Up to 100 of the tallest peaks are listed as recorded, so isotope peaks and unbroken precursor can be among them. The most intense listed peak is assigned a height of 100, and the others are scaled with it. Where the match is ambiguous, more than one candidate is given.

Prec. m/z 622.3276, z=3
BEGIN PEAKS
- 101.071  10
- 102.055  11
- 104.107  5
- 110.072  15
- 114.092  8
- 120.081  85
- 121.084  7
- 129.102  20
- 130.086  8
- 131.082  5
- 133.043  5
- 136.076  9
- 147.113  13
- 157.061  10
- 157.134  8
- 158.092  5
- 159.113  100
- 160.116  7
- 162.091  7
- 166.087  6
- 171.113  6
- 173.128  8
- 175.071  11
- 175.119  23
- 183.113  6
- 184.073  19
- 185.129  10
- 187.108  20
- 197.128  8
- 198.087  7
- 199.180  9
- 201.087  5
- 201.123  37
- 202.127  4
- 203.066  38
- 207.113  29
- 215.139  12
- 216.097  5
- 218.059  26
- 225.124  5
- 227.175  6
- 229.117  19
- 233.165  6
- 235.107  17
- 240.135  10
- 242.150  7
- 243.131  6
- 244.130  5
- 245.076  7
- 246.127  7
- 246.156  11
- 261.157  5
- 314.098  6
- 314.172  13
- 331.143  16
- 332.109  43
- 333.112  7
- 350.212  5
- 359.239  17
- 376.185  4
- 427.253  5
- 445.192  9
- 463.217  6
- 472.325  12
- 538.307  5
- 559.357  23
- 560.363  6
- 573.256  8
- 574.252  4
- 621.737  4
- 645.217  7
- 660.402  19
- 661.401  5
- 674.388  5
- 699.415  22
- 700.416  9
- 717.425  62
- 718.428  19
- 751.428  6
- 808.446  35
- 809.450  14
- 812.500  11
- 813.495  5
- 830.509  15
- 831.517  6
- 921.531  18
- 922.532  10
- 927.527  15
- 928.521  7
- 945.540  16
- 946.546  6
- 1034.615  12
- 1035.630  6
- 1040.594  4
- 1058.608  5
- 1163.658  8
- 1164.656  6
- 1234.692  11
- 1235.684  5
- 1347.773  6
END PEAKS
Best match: SDEIQSFLDLGTSLLAR
Confidence: very strong
Could also be: none close
Modified residues: none
Elemental formula: C81H133N21O29
Theoretical neutral mass: 1863.9578 Da
Error: +1.7 ppm
Backbone bonds with an ion: 14 of 16
Precursor neutral mass: 1863.961 Da
Stretches of unproven order: S1-D2, S6-F7
Peak annotations: imm(Q) at 101.071, imm(E) at 102.055, imm(F) at 120.081, imm(F) isotope at 121.084, y(1)-NH3 at 158.092, a(2) at 175.071, y(1) at 175.119, b(2) at 203.066, y(2) at 246.156, b(3)-H2O at 314.098, b(3) at 332.109, b(3) isotope at 333.112, y(7)-H2O++ at 350.212, y(3) at 359.239, internal FLD at 376.185, b(4) at 445.192, internal SFLD at 463.217, y(4) at 472.325, y(5) at 559.357, y(5) isotope at 560.363, b(5) at 573.256, y(6) at 660.402, y(6) isotope at 661.401, y(7)-H2O at 699.415, y(7)-H2O isotope at 700.416, y(7) at 717.425, y(7) isotope at 718.428, y(8)-H2O at 812.500, y(8) at 830.509, y(8) isotope at 831.517, y(9)-H2O at 927.527, y(9) at 945.540, y(9) isotope at 946.546, y(10) at 1058.608

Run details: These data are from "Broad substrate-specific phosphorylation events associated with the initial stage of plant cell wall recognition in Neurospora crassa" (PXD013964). The sample was taken from Neurospora crassa. Sample details: strain: FGSC 2489; genotype: wild type; medium: Vogel's salts, pre-grown on 2% sucrose; treatment: glucomannodextrins; dose: 2 mM; time: 2 minute. Protein digestion was performed with trypsin. Source instrument: Q Exactive.